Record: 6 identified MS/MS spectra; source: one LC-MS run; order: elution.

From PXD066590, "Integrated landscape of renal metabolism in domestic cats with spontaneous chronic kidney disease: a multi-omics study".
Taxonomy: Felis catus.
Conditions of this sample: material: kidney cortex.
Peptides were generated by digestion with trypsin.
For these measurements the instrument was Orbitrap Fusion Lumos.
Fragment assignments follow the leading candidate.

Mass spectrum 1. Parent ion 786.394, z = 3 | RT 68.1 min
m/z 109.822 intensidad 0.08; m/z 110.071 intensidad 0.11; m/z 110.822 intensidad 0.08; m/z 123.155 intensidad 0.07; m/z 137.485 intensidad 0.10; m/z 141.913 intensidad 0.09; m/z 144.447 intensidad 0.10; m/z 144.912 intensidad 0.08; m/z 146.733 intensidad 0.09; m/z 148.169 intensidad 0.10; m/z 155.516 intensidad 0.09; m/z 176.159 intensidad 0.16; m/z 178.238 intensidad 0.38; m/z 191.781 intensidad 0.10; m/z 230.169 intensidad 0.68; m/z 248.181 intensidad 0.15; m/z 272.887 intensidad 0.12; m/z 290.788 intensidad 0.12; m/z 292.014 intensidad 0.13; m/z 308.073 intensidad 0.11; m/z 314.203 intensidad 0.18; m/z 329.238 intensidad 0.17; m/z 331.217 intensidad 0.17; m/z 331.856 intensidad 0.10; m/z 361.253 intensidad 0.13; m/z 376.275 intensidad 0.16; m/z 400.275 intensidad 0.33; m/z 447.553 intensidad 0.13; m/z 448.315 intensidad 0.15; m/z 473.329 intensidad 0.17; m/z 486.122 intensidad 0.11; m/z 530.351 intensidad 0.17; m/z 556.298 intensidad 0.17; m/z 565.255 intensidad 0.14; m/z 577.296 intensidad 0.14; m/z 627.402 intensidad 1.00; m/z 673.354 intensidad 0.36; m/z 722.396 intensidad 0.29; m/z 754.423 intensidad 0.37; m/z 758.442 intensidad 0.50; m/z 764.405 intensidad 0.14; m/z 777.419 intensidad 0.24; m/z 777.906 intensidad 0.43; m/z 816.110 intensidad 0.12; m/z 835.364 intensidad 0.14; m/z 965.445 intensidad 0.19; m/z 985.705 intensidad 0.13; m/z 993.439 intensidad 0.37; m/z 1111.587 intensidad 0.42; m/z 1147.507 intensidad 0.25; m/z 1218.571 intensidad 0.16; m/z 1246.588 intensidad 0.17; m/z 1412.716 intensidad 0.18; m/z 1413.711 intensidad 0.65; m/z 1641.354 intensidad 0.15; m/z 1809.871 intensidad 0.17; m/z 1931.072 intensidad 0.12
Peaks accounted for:
376.28	y1 +K(+229.16)
473.33	y2 +P
530.35	y3 +G
627.40	y4 +P
314.20	y4^2
1111.59	y10
556.30	y10^2
835.36	b5
993.44	b7 +GT
1147.51	b9 +PG
1246.59	b10 +V
965.45	a7
230.17	tag ion
Rank 1: (+229.16)-MEEESGTPGVPSGN(+0.98)GAPGPK(+229.16) - fairly high
Bonds covered: 8 of 19
From protein: RRM domain-containing protein (HNRNPM, A0ABI7ZIK1)

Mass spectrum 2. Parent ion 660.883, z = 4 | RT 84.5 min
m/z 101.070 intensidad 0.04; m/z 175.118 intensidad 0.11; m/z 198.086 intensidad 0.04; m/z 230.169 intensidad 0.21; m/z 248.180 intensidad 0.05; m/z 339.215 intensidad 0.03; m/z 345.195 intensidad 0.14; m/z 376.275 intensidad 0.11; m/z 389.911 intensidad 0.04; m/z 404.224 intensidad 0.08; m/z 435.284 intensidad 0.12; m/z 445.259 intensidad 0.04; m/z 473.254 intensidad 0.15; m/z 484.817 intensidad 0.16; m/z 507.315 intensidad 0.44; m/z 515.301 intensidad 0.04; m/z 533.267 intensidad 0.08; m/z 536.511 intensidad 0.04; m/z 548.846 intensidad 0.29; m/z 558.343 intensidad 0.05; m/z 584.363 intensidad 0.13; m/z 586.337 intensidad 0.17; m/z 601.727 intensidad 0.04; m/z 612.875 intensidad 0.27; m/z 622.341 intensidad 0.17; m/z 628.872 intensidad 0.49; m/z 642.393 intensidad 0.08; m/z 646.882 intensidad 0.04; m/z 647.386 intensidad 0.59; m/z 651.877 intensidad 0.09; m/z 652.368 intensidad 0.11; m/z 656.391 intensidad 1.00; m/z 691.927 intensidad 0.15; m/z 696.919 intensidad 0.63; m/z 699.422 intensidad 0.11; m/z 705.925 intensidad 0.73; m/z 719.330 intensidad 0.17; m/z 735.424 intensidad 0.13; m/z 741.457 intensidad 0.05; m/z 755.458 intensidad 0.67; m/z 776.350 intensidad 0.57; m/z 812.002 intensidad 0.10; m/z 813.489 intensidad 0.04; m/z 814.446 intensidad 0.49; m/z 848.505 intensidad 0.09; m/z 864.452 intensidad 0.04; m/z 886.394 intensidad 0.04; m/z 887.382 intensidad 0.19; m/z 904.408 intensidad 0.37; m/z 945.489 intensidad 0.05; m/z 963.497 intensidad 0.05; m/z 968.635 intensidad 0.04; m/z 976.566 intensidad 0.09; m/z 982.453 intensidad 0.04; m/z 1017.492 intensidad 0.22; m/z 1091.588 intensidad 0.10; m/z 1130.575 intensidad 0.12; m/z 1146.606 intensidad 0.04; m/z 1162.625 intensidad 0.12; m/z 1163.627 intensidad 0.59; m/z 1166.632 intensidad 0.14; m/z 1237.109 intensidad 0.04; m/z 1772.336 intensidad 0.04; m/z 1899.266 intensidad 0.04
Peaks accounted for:
175.12	y1 +R
404.22	y3 +TQ
533.27	y4 +E
719.33	y6 +GE
776.35	y7 +G
904.41	y8 +Q
1017.49	y9 +L
1130.58	y10 +L
435.28	b4^2
968.64	b5 +V
484.82	b5^2
548.85	b6^2 +Q
584.36	b7^2 +A
612.88	b8^2 +G
656.39	b9^2 +S
705.93	b10^2 +V
755.46	b11^2 +V
812.00	b12^2 +L
886.39	y8-H2O
887.38	y8-NH3
647.39	b9-H2O^2
696.92	b10-H2O^2
101.07	imm. Q
230.17	tag ion
Rank 1: (+229.16)-K(+229.16)NPAVQAGSVVLLQGGEETQR at M+1 - fairly high
Bonds covered: 15 of 20
From protein: Xaa-Pro dipeptidase (PEPD, A0ABI7X4S9)

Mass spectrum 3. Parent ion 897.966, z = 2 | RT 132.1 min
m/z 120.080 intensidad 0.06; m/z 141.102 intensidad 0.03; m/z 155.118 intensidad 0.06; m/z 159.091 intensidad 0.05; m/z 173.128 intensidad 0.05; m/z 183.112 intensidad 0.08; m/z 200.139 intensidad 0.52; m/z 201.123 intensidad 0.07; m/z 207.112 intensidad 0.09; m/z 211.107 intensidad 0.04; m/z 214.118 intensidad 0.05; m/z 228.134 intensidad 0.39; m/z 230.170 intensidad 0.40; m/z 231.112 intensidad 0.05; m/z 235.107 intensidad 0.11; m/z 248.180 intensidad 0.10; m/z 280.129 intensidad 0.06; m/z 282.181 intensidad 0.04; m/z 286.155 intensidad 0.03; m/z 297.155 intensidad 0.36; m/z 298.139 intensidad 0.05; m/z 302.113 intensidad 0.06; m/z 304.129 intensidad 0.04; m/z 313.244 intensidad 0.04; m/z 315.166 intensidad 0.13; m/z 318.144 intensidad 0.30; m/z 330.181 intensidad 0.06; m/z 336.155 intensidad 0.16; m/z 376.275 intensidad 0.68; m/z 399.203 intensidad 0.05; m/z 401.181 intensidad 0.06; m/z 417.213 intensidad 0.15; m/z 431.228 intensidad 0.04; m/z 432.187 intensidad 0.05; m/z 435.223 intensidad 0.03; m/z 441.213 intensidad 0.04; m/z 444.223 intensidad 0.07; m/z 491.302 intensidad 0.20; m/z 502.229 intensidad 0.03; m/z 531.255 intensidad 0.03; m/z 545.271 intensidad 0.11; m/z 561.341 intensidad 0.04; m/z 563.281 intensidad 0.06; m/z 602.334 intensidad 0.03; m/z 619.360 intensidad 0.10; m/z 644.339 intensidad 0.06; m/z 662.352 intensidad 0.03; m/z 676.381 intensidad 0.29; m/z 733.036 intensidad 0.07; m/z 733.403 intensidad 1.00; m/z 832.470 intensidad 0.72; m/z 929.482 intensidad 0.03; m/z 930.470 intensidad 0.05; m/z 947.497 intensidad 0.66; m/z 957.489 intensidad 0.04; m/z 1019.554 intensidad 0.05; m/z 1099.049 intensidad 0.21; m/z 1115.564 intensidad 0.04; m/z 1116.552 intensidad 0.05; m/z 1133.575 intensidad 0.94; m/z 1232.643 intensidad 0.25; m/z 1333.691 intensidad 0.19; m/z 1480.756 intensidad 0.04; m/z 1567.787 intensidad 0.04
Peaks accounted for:
376.28	y1 +K(+229.16)
491.30	y2 +D
619.36	y3 +Q
676.38	y4 +G
733.40	y5 +G
832.47	y6 +V
947.50	y7 +D
1133.58	y8 +W
1232.64	y9 +V
1333.69	y10 +T
1480.76	y11 +F
1567.79	y12 +S
228.13	b2 +NI
315.17	b3 +S
563.28	b5 +FT
662.35	b6 +V
602.33	y3-NH3
929.48	y7-H2O
930.47	y7-NH3
1115.56	y8-H2O
1116.55	y8-NH3
211.11	b2-NH3
297.16	b3-H2O
298.14	b3-NH3
444.22	b4-H2O
545.27	b5-H2O
644.34	b6-H2O
200.14	a2
173.13	int. IS-CO
183.11	int. IS-H2O
201.12	int. IS
207.11	int. SF-CO
214.12	int. VGG
235.11	int. SF
286.16	int. VW
302.11	int. WD
318.14	int. SFT-H2O
336.16	int. SFT
401.18	int. VWD
435.22	int. SFTV
502.23	int. TVWD
120.08	imm. F
159.09	imm. W
230.17	tag ion
Rank 1: NISFTVWDVGGQDK(+229.16) - high
Bonds covered: 12 of 13

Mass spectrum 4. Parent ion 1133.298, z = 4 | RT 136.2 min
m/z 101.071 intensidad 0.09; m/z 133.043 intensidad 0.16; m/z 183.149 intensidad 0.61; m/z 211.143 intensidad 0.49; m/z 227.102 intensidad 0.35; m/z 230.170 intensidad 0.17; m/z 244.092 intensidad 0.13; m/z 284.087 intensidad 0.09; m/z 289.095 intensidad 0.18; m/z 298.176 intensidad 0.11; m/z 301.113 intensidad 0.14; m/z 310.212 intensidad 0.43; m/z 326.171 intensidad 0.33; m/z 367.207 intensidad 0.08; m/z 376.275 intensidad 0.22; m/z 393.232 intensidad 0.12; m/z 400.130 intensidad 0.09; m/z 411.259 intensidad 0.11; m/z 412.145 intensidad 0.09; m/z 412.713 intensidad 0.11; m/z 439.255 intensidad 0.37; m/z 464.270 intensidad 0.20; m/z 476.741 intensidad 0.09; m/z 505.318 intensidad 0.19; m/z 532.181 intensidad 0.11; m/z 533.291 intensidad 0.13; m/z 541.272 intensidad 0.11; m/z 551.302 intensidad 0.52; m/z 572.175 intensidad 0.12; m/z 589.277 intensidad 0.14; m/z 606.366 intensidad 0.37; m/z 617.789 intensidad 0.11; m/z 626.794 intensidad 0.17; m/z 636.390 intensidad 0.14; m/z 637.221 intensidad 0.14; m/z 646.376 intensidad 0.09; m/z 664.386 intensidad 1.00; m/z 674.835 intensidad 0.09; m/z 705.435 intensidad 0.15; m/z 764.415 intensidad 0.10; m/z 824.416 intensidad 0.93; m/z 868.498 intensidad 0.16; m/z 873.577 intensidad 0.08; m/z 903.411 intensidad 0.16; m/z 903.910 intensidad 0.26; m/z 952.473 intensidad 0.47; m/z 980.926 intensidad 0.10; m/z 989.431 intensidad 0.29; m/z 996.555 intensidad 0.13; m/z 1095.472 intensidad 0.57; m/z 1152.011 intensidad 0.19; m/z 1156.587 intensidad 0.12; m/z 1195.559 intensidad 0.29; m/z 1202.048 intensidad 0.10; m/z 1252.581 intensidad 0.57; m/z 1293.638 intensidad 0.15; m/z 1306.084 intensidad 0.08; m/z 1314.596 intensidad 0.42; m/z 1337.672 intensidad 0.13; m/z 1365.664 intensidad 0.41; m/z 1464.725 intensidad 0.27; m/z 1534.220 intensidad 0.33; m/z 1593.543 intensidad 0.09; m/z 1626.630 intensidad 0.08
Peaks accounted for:
376.28	y1 +K(+229.16)
505.32	y2 +E
606.37	y3 +T
705.44	y4 +V
868.50	y5 +Y
996.56	y6 +Q
1156.59	y7 +C(+57.02)
1293.64	y8 +H
903.41	y12^2
989.43	y14^2 +GD
1095.47	y16^2 +PD
1152.01	y17^2 +L
1314.60	y20^2 +PEV
393.23	b1 +(+229.16)-Y
464.27	b2 +A
551.30	b3 +S
664.39	b4 +I
824.42	b5 +C(+57.02)
952.47	b6 +Q
1195.56	b8 +QN(+0.98)
1252.58	b9 +G
1365.66	b10 +L
1464.73	b11 +V
980.93	y14-NH3^2
1306.08	y20-NH3^2
533.29	b3-H2O
646.38	b4-H2O
636.39	a4
1337.67	a10
183.15	int. PI-CO
211.14	int. PI
227.10	int. EP
244.09	int. QN(+0.98)
289.10	int. C(+57.02)Q
301.11	int. QN(+0.98)G
310.21	int. LVP
326.17	int. VEP
439.26	int. PIVE
532.18	int. C(+57.02)QQN(+0.98)
637.22	int. PDGDHD
101.07	imm. Q
133.04	imm. C(cam)
230.17	tag ion
903.91	y12^2+i
Rank 1: (+229.16)-YASIC(+57.02)QQN(+0.98)GLVPIVEPEVLPDGDHDMEHC(+57.02)QYVTEK(+229.16) - fairly high
Bonds covered: 23 of 34
From protein: Fructose-bisphosphate aldolase (ALDOB, A0ABI7WN22)

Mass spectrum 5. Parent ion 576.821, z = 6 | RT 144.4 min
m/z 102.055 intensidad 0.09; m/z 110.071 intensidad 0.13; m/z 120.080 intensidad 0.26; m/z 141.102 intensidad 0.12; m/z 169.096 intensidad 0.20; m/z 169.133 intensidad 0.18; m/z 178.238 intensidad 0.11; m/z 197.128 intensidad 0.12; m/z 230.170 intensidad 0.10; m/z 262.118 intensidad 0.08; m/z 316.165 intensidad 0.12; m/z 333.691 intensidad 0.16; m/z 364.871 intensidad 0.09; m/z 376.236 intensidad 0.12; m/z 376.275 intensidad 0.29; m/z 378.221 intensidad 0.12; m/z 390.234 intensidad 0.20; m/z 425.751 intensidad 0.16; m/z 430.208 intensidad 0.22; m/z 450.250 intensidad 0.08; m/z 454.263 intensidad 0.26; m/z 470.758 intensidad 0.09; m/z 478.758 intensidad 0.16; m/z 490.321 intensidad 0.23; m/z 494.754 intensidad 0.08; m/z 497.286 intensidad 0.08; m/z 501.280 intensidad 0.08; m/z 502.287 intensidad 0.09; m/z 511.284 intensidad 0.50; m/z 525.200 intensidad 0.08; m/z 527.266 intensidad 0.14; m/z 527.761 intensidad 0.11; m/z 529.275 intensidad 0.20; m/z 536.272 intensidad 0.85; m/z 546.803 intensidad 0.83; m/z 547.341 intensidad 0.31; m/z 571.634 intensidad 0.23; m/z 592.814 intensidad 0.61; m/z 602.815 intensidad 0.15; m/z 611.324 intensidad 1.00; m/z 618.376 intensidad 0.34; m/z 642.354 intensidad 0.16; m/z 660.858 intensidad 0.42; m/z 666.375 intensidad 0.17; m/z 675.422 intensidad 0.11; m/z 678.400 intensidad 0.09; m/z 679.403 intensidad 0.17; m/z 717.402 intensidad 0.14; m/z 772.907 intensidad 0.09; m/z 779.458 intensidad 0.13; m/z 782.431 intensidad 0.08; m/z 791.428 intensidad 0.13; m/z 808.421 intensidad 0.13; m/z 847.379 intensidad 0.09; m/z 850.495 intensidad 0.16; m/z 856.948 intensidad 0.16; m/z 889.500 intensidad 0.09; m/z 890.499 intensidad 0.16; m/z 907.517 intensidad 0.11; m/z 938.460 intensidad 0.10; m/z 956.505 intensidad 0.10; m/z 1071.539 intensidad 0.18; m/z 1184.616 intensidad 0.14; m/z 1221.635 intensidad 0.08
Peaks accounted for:
376.28	y1 +K(+229.16)
490.32	y2 +N
547.34	y3 +G
618.38	y4 +A
378.22	y5^2 +H
450.25	y7^2 +GS
956.51	y8 +G
478.76	y8^2
1071.54	y9 +N(+0.98)
536.27	y9^2
1184.62	y10 +I
592.81	y10^2
642.35	y11^2 +V
772.91	y13^2 +FN
808.42	y14^2 +A
856.95	y15^2 +P
571.63	y15^3
666.38	b4
333.69	b4^2
779.46	b5 +L
390.23	b5^2
850.50	b6 +A
425.75	b6^2
907.52	b7 +G
454.26	b7^2
511.28	b8^2 +N
546.80	b9^2 +A
1221.64	b10 +E
611.32	b10^2
660.86	b11^2 +V
717.40	b12^2 +I
527.27	y9-H2O^2
527.76	y9-NH3^2
889.50	b7-H2O
602.82	b10-NH3^2
141.10	int. PA-CO
169.10	int. PA
169.13	int. PV-CO
197.13	int. PV
262.12	int. FN
316.17	int. PAF
430.21	int. PAFN
529.28	int. PAFNV
102.06	imm. E
110.07	imm. H
120.08	imm. F
230.17	tag ion
890.50	b7-H2O+i
Rank 1: (+229.16)-HIADLAGNAEVILPVPAFNVIN(+0.98)GGSHAGNK(+229.16) at M+1 - fairly high
Bonds covered: 22 of 29
From protein: phosphopyruvate hydratase (ENO1, A0ABI8AHC4)

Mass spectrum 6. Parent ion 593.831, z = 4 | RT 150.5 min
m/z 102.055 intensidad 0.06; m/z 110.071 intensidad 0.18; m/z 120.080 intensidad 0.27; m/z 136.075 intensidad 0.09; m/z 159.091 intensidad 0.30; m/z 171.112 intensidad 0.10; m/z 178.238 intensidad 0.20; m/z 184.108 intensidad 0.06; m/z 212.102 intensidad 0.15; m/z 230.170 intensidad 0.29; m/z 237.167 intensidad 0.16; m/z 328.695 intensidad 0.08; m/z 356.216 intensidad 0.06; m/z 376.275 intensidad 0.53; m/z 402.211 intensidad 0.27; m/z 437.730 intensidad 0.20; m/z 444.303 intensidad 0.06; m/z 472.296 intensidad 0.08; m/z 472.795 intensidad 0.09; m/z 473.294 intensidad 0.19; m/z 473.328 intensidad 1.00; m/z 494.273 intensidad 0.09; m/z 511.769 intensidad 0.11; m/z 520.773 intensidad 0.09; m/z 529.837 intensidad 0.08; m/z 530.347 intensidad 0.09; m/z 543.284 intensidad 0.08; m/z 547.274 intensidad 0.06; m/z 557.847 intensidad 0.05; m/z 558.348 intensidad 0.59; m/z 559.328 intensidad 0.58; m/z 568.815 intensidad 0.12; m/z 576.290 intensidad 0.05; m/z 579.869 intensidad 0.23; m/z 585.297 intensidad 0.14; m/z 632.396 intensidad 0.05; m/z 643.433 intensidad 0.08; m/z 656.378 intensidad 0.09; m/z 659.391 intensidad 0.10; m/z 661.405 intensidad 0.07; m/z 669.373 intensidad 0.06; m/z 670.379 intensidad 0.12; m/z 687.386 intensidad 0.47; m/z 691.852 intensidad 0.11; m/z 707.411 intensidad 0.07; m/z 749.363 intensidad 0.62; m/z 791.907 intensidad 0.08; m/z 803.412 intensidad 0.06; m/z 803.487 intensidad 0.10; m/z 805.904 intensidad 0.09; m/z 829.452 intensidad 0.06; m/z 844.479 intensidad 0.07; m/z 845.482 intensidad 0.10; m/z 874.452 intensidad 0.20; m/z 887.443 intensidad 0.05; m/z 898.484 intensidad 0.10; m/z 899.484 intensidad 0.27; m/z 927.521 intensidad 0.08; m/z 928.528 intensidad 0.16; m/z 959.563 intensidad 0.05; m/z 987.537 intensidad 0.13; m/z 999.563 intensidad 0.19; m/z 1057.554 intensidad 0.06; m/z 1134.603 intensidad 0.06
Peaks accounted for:
376.28	y1 +K(+229.16)
473.33	y2 +P
237.17	y2^2
643.43	y4 +GL
444.30	b2 +(+229.16)-TL
559.33	b3 +D
656.38	b4 +P
803.41	b5 +M(+15.99)
874.45	b6 +A
987.54	b7 +I
1134.60	b8 +F
898.48	y15-NH3^2
120.08	imm. F
230.17	tag ion
Rank 1: (+229.16)-TLDPM(+15.99)AIFFTSGTTGLPK(+229.16) at M+1 - high
Bonds covered: 10 of 17
From protein: medium-chain acyl-CoA ligase (ACSM1, A0ABI7Z394)